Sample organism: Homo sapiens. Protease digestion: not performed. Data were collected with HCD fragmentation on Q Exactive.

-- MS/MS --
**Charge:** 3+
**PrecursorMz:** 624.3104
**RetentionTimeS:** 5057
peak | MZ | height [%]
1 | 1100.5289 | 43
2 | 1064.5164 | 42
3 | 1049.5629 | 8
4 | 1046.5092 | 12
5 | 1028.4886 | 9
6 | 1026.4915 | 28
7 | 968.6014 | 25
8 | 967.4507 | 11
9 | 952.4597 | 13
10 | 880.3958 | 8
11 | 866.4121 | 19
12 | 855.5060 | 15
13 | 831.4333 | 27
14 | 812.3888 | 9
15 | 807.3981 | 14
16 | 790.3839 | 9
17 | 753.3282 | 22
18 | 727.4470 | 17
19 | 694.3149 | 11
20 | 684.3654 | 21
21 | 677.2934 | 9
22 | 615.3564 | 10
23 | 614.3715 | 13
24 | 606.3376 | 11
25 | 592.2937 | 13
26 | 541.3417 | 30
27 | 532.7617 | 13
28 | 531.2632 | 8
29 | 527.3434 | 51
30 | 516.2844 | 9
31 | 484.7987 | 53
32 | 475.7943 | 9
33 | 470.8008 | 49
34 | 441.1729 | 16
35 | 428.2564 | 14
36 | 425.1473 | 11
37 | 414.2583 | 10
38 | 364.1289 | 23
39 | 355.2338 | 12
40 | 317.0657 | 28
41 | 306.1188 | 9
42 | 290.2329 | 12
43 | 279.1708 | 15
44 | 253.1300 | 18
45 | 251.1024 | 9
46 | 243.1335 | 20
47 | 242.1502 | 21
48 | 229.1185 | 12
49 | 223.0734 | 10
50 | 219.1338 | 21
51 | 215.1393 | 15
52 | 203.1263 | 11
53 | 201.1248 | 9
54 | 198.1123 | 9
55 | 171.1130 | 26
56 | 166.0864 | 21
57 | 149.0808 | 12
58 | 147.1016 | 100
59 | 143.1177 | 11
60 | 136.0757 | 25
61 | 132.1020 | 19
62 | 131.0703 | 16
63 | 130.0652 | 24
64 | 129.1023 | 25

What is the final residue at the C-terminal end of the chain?
Histidine, symbol H.

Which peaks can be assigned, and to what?
y2 (253.13); y6 (753.33); y7 (866.41); y8 (967.45); y9 (1064.52); y9++ (532.76); b2 (171.11); b5 (531.26); b6 (694.31); b7 (807.40); y9-H2O (1046.51); b6-NH3 (677.29); b7-NH3 (790.38); a2 (143.12); int M[Oxidation]NY (425.15); imm. Y (136.08)

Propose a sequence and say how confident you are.
1. VAVM[Oxidation]NYLPTLEFSHPH	99%

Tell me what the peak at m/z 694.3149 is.
At m/z 694.3149 the ion is b6, which denotes the first 6 residues (VAVMNY), charge 1+.

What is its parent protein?
5'-3' exonuclease PLD3 (PLD3, Q8IV08), residues 324 to 339.

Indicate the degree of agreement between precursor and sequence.
That is an error of +0.5 ppm, since the calculated m/z is 624.3101.

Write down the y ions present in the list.
y2, y6, y7, y8 and y9.